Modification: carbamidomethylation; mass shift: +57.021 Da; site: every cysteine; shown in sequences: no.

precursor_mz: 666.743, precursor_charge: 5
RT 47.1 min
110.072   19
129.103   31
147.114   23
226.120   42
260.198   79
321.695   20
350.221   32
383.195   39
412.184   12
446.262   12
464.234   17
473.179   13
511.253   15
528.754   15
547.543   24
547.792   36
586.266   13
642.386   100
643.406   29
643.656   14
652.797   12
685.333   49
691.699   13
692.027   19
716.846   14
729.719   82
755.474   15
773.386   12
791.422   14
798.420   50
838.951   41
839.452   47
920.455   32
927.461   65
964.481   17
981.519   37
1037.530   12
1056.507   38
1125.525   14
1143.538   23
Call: VLHYGDLEESPQGEVPHDSLQ(+0.98)DKLPVADIK [90%]
PTMs: deamidation on Q21 | From protein: Engulfment and cell motility protein 1 (ELMO1, Q92556) | Neutral mass: 3328.679 Da | Order not fixed by the main ion series: V1-H3, Y4-D6, P11-Q12, G13-V15, P16-K23, P25-V26, A27-D28
Assigned peaks:
110.072   19 [imm. H]
129.103   31 [y1-H2O]
147.114   23 [y1]
226.120   42 [int(PQ)]
260.198   79 [y2]
321.695   20 [y6++]
350.221   32 [b3]
383.195   39 [int(GEVP)]
412.184   12 [int(PQGE)]
446.262   12 [y4]
464.234   17 [b8++]
473.179   13 [int(HYGD)]
511.253   15 [int(PQGEV)]
528.754   15 [b9++]
547.543   24 [?]
547.792   36 [?]
586.266   13 [?]
642.386   100 [y6]
643.406   29 [?]
643.656   14 [?]
652.797   12 [?]
685.333   49 [b6]
691.699   13 [?]
692.027   19 [?]
716.846   14 [?]
729.719   82 [y20+++]
755.474   15 [y7]
773.386   12 [?]
791.422   14 [?]
798.420   50 [b7]
838.951   41 [y15++]
839.452   47 [y15++ isotope]
920.455   32 [?]
927.461   65 [b8]
964.481   17 [?]
981.519   37 [y18++]
1037.530   12 [?]
1056.507   38 [b9]
1125.525   14 [b10-H2O]
1143.538   23 [b10]

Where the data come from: Derived from Homo sapiens. Digestion was done with trypsin. Fragmentation used: HCD.